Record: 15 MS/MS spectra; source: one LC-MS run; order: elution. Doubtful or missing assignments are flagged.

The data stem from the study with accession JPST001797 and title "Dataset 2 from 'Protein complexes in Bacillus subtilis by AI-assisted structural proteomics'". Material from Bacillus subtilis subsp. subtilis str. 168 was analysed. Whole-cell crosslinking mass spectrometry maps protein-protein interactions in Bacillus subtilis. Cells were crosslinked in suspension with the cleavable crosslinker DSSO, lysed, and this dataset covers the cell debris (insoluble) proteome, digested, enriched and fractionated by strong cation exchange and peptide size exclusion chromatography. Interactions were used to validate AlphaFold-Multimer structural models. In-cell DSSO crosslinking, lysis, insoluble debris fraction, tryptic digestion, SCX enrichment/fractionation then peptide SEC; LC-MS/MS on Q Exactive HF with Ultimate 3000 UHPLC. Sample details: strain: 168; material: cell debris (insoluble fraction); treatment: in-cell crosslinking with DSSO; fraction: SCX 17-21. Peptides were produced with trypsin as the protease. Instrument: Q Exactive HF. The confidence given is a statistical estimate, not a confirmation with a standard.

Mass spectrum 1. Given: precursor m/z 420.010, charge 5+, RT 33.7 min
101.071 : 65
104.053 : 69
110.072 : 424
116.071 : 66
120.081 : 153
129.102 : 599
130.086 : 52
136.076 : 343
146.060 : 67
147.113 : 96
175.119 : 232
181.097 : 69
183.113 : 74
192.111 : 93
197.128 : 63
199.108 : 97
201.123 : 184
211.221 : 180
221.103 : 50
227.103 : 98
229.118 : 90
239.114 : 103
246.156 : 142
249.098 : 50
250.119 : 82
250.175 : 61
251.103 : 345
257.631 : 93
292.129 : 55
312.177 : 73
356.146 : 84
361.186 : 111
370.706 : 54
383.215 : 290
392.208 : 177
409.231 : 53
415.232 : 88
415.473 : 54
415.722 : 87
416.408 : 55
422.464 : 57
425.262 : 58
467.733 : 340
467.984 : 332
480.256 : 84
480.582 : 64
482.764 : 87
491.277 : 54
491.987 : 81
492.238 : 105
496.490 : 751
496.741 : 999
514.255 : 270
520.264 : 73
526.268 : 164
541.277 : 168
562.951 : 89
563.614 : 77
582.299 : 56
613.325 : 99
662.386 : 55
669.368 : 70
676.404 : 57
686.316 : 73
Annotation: 175.12: y1, 246.16: y2, 383.22: y3, 192.11: y3^2, 514.26: y4, 257.63: y4^2, 613.33: y5, 541.28: y9^2, 361.19: y9^3, 480.58: y12^3, 526.27: y13^3, 229.12: b2, 201.12: a2, 416.41: parent-18^5, 356.15: int(PEE), 101.07: immonium Q, 104.05: immonium M, 110.07: immonium H, 136.08: immonium Y
Call: LDYQHTEKPEELVMHAR
ID confidence: 99%
Also possible: n/a

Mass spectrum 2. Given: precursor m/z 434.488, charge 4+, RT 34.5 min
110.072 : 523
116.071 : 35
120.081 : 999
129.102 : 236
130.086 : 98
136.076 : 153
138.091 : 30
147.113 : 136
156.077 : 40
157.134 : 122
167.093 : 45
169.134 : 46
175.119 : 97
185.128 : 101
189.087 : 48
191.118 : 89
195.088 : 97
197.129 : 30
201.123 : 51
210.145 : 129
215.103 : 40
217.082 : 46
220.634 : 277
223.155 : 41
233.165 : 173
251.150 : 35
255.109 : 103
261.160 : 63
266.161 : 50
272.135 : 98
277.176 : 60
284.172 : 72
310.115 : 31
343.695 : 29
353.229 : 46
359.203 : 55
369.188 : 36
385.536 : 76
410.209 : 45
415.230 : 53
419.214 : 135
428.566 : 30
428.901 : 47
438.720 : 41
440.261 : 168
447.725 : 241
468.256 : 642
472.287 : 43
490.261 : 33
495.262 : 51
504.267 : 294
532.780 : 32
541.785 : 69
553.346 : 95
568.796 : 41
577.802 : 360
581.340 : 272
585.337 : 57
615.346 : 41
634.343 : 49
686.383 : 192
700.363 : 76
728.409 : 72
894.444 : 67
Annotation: 147.11: y1, 284.17: y2, 585.34: y5, 700.36: y6, 419.21: y7^2, 894.44: y8, 447.73: y8^2, 504.27: y9^2, 577.80: y10^2, 385.54: y10^3, 634.34: y11^2, 272.14: b2, 369.19: b3, 468.26: b4, 581.34: b5, 728.41: b6, 129.10: y1-18, 130.09: y1-17, 266.16: y2-18, 410.21: y7-18^2, 438.72: y8-18^2, 495.26: y9-18^2, 568.80: y10-18^2, 255.11: b2-17, 440.26: a4, 553.35: a5, 167.09: int(GH-28), 169.13: int(PV-28), 189.09: int(TS), 195.09: int(GH), 197.13: int(PV), 201.12: int(SL), 217.08: int(DT), 223.16: int(LH-28), 233.17: int(LF-28), 251.15: int(LH), 261.16: int(LF), 310.12: int(GHD), 353.23: int(RPV), 110.07: immonium H, 120.08: immonium F
Call: DRPVLFLGHDTSLHK
ID confidence: 50%
Also possible: DRPVLFLGHDTSIHK (confidence 50%)
The I/L forms fit the peaks equally well.

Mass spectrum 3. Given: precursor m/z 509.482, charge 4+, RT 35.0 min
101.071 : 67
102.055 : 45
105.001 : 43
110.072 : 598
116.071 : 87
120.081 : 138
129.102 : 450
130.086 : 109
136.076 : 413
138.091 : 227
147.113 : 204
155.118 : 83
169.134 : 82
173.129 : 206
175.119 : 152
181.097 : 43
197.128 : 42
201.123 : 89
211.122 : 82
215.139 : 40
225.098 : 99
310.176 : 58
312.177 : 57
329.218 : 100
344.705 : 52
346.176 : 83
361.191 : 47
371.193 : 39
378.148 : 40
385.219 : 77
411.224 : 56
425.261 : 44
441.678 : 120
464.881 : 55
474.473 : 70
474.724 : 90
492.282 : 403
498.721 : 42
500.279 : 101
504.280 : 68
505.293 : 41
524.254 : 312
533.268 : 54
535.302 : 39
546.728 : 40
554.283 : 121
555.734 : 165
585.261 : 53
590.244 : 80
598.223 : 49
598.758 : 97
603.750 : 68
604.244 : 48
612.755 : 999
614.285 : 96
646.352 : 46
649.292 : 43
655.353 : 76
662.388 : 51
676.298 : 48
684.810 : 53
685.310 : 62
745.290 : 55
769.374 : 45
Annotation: none
Call: unidentified

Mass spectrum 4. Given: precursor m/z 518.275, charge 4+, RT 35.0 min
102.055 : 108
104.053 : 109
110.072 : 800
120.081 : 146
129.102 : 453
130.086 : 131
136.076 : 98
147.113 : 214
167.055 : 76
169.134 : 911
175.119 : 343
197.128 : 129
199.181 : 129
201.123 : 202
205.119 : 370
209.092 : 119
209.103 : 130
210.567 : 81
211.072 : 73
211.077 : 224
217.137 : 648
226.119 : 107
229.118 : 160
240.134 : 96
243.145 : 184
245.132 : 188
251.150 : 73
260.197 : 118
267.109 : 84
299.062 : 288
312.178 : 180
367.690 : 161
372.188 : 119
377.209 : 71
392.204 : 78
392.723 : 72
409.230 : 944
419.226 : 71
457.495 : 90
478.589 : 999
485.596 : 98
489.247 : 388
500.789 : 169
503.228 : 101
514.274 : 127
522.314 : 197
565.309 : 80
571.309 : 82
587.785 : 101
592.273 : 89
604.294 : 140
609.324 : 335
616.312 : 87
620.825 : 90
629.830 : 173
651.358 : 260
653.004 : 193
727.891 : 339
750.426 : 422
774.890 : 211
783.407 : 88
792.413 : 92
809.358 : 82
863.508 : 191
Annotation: 175.12: y1, 312.18: y2, 409.23: y3, 205.12: y3^2, 522.31: y4, 651.36: y5, 750.43: y6, 863.51: y7, 500.79: y8^2, 565.31: y9^2, 377.21: y9^3, 629.83: y10^2, 727.89: y12^2, 485.60: y12^3, 792.41: y13^2, 571.31: y14^3, 609.32: y15^3, 653.00: y16^3, 245.13: b2, 616.31: b5, 604.29: b10^2, 774.89: b13^2, 392.20: y3-17, 620.83: y10-18^2, 783.41: y13-18^2, 217.14: a2, 169.13: int(PV-28), 197.13: int(PV), 201.12: int(VE-28), 229.12: int(VE), 243.15: int(NK), 251.15: int(HI), 267.11: int(EH), 372.19: int(NKE), 503.23: int(MNKE), 592.27: int(PVEEH), 102.06: immonium E, 104.05: immonium M, 110.07: immonium H
Call: LMNKEPVEEHIVELPHR
ID confidence: 99%
Also possible: n/a

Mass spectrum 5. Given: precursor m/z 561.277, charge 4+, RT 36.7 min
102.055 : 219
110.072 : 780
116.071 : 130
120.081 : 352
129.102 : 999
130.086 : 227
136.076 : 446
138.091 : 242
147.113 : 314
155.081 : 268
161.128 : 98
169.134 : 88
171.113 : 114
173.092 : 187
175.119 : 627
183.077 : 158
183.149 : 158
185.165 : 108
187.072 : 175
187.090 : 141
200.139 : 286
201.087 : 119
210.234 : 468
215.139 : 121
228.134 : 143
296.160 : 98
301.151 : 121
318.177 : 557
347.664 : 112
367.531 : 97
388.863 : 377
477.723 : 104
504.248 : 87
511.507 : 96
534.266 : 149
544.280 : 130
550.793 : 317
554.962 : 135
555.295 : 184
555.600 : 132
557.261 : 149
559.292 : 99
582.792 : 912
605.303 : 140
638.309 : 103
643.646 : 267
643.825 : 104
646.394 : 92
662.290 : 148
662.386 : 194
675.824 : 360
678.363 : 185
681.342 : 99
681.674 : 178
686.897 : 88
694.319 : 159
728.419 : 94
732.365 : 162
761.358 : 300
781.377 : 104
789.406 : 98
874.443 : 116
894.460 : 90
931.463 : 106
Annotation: 175.12: y1, 557.26: y4, 694.32: y5, 347.66: y5^2, 477.72: y7^2, 534.27: y8^2, 582.79: y9^2, 388.86: y9^3, 675.82: y11^2, 732.37: y12^2, 605.30: y15^3, 643.65: y16^3, 681.34: y17^3, 201.09: b2, 550.79: y9-64^2, 638.31: y10-18^2, 643.83: y11-64^2, 183.08: b2-18, 296.16: b3-18, 662.29: b6-18, 761.36: b7-18, 874.44: b8-18, 931.46: b9-18, 102.06: a1, 173.09: a2, 171.11: int(IG), 187.07: int(GE), 110.07: immonium H, 681.67: y17^3 iso1
Call: EALDNHVIGEPLM[+15.9949]IHC[+71.0371]AHR
ID confidence: 90%
Also possible: n/a

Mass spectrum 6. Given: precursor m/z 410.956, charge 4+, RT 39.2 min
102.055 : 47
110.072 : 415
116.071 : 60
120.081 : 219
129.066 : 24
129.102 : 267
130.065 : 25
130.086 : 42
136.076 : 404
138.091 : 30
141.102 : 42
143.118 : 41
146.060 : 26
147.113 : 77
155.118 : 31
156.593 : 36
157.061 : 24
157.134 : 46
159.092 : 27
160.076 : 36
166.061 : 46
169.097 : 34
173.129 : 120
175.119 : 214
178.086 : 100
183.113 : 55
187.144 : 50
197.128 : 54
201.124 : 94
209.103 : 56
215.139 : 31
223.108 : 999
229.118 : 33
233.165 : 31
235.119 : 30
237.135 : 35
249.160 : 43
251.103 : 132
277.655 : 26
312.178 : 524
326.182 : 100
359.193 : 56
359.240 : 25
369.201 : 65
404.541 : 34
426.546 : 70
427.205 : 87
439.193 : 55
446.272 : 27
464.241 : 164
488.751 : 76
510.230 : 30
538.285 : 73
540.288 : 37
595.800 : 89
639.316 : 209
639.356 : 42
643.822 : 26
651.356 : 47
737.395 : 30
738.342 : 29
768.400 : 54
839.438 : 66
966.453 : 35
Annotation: 175.12: y1, 312.18: y2, 156.59: y2^2, 427.21: y3, 540.29: y4, 639.36: y5, 768.40: y6, 839.44: y7, 488.75: y8^2, 538.29: y9^2, 359.19: y9^3, 595.80: y10^2, 639.32: y11^2, 426.55: y11^3, 464.24: y12^3, 251.10: b2, 223.11: a2, 173.13: int(LS-28), 183.11: int(LS-18), 201.12: int(LS), 209.10: int(HA), 229.12: int(EV), 237.14: int(VH), 439.19: int(SDVH), 102.06: immonium E, 110.07: immonium H, 136.08: immonium Y
Call: SYLSDVHAEVIDHR
ID confidence: 99%
Also possible: n/a

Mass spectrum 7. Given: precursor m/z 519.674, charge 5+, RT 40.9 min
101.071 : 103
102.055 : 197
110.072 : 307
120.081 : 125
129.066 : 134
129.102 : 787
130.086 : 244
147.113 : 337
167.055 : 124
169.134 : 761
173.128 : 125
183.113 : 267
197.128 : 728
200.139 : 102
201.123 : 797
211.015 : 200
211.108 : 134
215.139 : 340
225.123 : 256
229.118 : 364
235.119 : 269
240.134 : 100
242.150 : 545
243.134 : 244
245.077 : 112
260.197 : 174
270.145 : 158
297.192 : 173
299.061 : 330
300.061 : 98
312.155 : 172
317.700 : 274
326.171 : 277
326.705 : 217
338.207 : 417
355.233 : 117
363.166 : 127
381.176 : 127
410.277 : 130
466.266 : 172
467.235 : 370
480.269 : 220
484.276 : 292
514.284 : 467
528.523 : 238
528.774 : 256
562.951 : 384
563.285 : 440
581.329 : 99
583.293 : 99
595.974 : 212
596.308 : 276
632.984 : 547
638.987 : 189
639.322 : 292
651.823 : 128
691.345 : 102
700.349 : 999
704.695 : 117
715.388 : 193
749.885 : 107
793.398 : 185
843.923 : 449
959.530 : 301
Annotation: 147.11: y1, 260.20: y2, 583.29: y10^2, 651.82: y11^2, 700.35: y12^2, 467.24: y12^3, 749.89: y13^2, 793.40: y14^2, 843.92: y15^2, 562.95: y15^3, 595.97: y16^3, 638.99: y17^3, 243.13: b2, 484.28: b4, 581.33: b5, 715.39: b13^2, 129.10: y1-18, 130.09: y1-17, 691.35: y12-18^2, 225.12: b2-18, 338.21: b3-18, 466.27: b4-18, 102.06: a1, 215.14: a2, 326.17: int(PVE), 355.23: int(IIQ), 101.07: immonium Q, 110.07: immonium H, 563.29: y15^3 iso1, 596.31: y16^3 iso1, 639.32: y17^3 iso1
Call: EIIQPVEVTSVPHSHQHVEGMIK
ID confidence: 99%
Also possible: n/a

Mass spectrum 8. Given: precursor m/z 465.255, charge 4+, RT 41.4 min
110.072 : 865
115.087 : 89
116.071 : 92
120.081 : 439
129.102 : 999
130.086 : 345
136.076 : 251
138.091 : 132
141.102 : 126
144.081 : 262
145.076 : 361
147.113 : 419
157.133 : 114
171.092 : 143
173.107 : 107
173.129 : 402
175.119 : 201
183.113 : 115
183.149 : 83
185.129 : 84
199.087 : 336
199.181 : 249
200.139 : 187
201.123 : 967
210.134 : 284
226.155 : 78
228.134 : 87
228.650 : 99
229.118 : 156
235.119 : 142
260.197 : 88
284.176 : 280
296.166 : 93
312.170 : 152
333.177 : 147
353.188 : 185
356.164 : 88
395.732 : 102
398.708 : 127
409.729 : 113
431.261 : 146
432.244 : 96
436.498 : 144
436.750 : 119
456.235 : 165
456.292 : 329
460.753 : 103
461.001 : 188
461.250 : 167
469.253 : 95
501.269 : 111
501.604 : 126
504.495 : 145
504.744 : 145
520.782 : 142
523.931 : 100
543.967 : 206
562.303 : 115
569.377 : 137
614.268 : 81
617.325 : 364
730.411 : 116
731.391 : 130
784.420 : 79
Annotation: 147.11: y1, 260.20: y2, 431.26: y4, 562.30: y5, 520.78: y9^2, 501.27: y13^3, 543.97: y14^3, 436.50: y15^4, 229.12: b2, 296.17: b5^2, 353.19: b6^2, 409.73: b7^2, 129.10: y1-18, 130.09: y1-17, 201.12: a2, 460.75: parent-18^4, 461.00: parent-17^4, 110.07: immonium H, 436.75: y15^4 iso1, 461.25: parent-17^4 iso1, 501.60: y13^3 iso1
Call: DIKPHNILIDHMGNIK
ID confidence: 99%
Also possible: n/a

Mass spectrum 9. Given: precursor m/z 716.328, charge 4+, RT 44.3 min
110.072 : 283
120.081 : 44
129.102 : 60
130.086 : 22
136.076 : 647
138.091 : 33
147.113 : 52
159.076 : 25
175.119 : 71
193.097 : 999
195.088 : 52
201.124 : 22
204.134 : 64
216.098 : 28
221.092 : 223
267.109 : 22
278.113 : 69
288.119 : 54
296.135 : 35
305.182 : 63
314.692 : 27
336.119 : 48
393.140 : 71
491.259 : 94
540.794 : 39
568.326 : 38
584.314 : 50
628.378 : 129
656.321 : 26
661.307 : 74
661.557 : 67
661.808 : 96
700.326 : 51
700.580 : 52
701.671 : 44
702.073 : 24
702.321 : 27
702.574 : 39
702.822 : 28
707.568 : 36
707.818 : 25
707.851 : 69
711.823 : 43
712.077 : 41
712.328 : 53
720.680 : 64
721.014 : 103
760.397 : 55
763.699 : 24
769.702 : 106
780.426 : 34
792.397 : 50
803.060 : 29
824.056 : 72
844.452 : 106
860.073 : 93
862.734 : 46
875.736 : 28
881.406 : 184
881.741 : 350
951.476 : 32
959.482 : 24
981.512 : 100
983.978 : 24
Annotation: 175.12: y1, 628.38: y6, 314.69: y6^2, 844.45: y8, 981.51: y9, 491.26: y9^2, 540.79: y10^2, 792.40: y15^2, 701.67: y20^3, 720.68: y21^3, 769.70: y22^3, 824.06: y23^3, 881.41: y25^3, 661.31: y25^4, 702.07: y26^4, 221.09: b2, 278.11: b3, 393.14: b4, 760.40: y15-64^2, 193.10: a2, 700.33: parent-64^4, 711.82: parent-18^4, 712.08: parent-17^4, 159.08: int(TG), 195.09: int(GH), 201.12: int(LS), 267.11: int(HE), 296.14: int(TGH), 336.12: int(YGD), 110.07: immonium H, 120.08: immonium F, 136.08: immonium Y, 661.56: y25^4 iso1, 661.81: y25^4 iso2, 700.58: parent-64^4 iso1, 702.32: y26^4 iso1, 702.57: y26^4 iso2, 702.82: y26^4 iso3, 712.33: parent-17^4 iso1, 721.01: y21^3 iso1, 881.74: y25^3 iso1
Call: GYGDYFGHSTGHGLGM(+15.99)EVHESPGLSVR
ID confidence: 90%
Also possible: n/a

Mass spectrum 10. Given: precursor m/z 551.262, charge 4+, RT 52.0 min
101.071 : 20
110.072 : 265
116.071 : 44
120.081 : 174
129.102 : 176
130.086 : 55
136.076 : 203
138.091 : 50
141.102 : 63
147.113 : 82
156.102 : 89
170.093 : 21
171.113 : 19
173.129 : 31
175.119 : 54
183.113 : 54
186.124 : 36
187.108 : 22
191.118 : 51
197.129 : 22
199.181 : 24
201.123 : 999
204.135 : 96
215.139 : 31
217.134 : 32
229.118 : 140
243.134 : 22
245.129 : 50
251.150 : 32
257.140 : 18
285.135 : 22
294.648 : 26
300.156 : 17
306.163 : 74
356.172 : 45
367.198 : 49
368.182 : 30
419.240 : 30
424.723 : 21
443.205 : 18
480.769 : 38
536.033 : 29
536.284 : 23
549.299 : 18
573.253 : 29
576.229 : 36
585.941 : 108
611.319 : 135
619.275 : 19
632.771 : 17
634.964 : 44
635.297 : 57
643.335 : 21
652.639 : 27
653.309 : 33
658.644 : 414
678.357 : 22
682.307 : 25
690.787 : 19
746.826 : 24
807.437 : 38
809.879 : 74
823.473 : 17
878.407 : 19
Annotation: 147.11: y1, 204.14: y2, 367.20: y3, 611.32: y5, 306.16: y5^2, 823.47: y7, 480.77: y8^2, 549.30: y9^2, 809.88: y13^2, 878.41: y14^2, 585.94: y14^3, 634.96: y15^3, 658.64: y16^3, 229.12: b2, 300.16: b3, 746.83: b12^2, 129.10: y1-18, 130.09: y1-17, 186.12: y2-18, 187.11: y2-17, 653.31: b6-18, 201.12: a2, 197.13: int(VP), 217.13: int(PF-28), 245.13: int(PF), 251.15: int(HL), 257.14: int(FH-28), 285.14: int(FH), 356.17: int(AFH), 443.21: int(AFHS), 110.07: immonium H, 120.08: immonium F, 136.08: immonium Y, 635.30: y15^3 iso1
Call: DIAFHSMC[+71.0371]EHHLVPFYGK
ID confidence: 90%
Also possible: n/a

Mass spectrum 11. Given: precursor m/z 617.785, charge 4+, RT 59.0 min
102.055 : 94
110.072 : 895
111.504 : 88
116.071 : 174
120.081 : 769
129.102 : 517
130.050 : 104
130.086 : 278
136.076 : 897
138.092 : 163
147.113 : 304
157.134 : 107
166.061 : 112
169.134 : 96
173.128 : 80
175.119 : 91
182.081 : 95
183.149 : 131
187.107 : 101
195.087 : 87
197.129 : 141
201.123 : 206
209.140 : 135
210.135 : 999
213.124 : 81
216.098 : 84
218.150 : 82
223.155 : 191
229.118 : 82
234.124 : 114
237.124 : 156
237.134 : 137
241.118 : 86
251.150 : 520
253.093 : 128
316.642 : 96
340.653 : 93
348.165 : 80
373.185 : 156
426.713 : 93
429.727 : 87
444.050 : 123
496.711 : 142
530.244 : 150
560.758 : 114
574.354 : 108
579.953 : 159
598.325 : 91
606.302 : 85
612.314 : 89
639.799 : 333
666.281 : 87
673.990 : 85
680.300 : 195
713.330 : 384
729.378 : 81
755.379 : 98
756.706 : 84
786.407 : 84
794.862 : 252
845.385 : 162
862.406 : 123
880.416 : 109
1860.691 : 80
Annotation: 147.11: y1, 755.38: y7, 639.80: y11^2, 713.33: y12^2, 794.86: y13^2, 530.24: y13^3, 845.39: y14^2, 680.30: b7, 340.65: b7^2, 880.42: b9, 129.10: y1-18, 130.09: y1-17, 187.11: y2-17, 237.12: y5-17^2, 862.41: b9-18, 157.13: a2, 173.13: int(VT-28), 195.09: int(HG), 201.12: int(VT), 102.06: immonium E, 110.07: immonium H, 120.08: immonium F, 136.08: immonium Y
Call: LAHGGEDVTYFDNFFHQTGQGK
ID confidence: 85%
Also possible: n/a

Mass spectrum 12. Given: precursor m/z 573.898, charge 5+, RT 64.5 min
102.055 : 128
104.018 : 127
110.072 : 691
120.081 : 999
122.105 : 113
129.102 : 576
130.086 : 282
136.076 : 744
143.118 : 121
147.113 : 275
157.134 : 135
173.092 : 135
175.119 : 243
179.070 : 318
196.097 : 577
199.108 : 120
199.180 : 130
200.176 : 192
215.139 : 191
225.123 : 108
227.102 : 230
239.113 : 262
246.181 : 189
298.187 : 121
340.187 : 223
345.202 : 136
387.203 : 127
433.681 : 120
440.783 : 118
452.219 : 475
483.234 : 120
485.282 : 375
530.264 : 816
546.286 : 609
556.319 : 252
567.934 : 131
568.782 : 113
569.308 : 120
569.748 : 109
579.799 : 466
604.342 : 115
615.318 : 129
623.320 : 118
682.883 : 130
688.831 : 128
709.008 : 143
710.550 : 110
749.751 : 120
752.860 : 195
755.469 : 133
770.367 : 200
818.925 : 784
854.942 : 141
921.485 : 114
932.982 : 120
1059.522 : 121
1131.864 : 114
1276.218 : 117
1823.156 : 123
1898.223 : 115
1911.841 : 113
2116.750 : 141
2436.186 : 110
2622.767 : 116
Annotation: 147.11: y1, 246.18: y2, 818.93: y14^2, 546.29: y14^3, 452.22: b9^2, 1059.52: b11, 530.26: b11^2, 579.80: b12^2, 615.32: b13^2, 129.10: y1-18, 130.09: y1-17, 340.19: int(PEI), 102.06: immonium E, 110.07: immonium H
Call: KGHPEPEGAVGVAPEIVHLVETEEDVK
ID confidence: 60%
Also possible: n/a

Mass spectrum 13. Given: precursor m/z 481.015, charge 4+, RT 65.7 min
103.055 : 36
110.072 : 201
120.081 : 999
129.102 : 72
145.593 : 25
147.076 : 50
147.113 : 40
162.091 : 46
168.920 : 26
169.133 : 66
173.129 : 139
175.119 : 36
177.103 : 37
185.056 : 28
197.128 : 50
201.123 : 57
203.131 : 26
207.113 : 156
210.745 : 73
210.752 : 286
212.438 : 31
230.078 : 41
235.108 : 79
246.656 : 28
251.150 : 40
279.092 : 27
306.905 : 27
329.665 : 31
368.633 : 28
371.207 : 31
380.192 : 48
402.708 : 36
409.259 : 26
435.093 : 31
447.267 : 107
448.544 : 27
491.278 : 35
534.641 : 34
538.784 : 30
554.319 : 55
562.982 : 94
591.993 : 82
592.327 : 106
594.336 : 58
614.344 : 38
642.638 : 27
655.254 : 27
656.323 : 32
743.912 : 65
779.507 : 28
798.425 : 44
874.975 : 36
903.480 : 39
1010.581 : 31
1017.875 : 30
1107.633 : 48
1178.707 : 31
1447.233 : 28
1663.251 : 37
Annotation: 175.12: y1, 447.27: y4, 594.34: y5, 371.21: y6^2, 798.43: y7, 1010.58: y9, 1107.63: y10, 554.32: y10^2, 743.91: y13^2, 562.98: y15^3, 591.99: y16^3, 235.11: b2, 207.11: a2, 169.13: int(PV-28), 173.13: int(SI-28), 197.13: int(PV), 201.12: int(SI), 251.15: int(LH), 380.19: int(ELH), 110.07: immonium H, 120.08: immonium F, 592.33: y16^3 iso1
Call: FSSIELHPVLGFFSGKR
ID confidence: 99%
Also possible: n/a

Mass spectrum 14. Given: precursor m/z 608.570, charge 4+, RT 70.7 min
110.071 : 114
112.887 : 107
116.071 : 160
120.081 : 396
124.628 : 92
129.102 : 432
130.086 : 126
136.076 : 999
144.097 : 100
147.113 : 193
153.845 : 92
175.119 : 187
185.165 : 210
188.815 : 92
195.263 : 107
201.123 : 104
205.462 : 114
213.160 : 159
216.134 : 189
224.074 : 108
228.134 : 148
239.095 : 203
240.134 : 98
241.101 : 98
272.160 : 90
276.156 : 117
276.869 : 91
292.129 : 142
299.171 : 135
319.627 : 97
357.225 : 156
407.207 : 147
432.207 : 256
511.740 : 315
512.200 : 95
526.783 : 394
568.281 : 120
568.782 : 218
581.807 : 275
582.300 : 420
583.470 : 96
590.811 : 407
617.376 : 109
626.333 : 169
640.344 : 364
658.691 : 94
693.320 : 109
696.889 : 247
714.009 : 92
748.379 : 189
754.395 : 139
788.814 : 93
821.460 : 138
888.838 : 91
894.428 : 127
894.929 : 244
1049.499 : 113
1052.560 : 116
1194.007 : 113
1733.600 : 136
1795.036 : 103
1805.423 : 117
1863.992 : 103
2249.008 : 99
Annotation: 175.12: y1, 626.33: y5, 754.40: y6, 1052.56: y9, 526.78: y9^2, 590.81: y10^2, 640.34: y11^2, 696.89: y12^2, 216.13: b2, 748.38: b6, 357.23: y3-18, 581.81: y10-18^2, 582.30: y10-17^2, 511.74: b8-17^2, 568.28: b9-17^2, 185.17: int(LV-28), 201.12: int(LS), 213.16: int(LV), 228.13: int(VQ), 292.13: int(YQ), 299.17: int(VQA), 110.07: immonium H, 120.08: immonium F, 136.08: immonium Y
Call: SKWQFAYQLVQAVQQHNLSR
ID confidence: 90%
Also possible: n/a

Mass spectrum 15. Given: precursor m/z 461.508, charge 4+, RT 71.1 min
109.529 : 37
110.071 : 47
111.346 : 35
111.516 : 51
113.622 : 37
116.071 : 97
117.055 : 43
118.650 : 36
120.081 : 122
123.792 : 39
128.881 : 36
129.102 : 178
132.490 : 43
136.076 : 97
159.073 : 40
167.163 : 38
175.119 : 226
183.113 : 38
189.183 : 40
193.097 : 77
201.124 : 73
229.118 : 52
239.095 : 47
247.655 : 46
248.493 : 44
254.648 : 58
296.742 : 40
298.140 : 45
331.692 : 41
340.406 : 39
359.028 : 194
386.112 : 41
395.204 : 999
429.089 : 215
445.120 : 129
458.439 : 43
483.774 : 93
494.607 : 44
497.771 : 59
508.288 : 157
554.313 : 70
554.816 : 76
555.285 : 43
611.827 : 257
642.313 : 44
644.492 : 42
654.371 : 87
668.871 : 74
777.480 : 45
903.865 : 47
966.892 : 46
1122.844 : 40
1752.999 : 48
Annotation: 175.12: y1, 395.20: y3, 508.29: y4, 254.65: y4^2, 497.77: b8^2, 554.31: b9^2, 611.83: b10^2, 201.12: int(ID-28), 229.12: int(ID), 120.08: immonium F, 136.08: immonium Y, 554.82: b9^2 iso1
Call: KTFNKDFLIDLIGYR
ID confidence: 90%
Also possible: n/a